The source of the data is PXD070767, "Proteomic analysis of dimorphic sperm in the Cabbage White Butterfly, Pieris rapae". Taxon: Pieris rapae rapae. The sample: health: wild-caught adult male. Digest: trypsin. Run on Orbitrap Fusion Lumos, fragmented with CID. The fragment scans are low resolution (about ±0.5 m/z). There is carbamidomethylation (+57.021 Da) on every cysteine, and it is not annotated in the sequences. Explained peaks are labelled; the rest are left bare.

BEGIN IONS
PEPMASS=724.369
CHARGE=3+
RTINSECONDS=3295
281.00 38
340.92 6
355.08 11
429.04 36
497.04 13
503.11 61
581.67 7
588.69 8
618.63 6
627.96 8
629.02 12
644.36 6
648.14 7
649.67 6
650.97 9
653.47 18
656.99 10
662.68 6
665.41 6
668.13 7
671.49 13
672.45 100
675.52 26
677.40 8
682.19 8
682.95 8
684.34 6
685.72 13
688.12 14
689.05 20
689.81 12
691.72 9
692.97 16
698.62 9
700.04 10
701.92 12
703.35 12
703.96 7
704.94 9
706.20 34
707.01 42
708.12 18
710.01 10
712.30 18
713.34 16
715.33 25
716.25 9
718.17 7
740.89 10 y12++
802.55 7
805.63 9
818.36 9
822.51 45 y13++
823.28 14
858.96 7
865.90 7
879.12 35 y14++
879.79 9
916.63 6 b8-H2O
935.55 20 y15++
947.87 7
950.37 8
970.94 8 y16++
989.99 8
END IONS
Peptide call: ETALLYDKEQSSFINKER
How sure: probable, 90%
Theoretical neutral mass: 2170.0906 Da
Share of listed intensity explained: 13%
Backbone bonds with an ion: 5 of 17
Source protein: Aminopeptidase (A0A220K8P2)
Residues: 321-338
Measured neutral mass: 2170.085 Da
Order taken from the database: E1-T2, D7-R18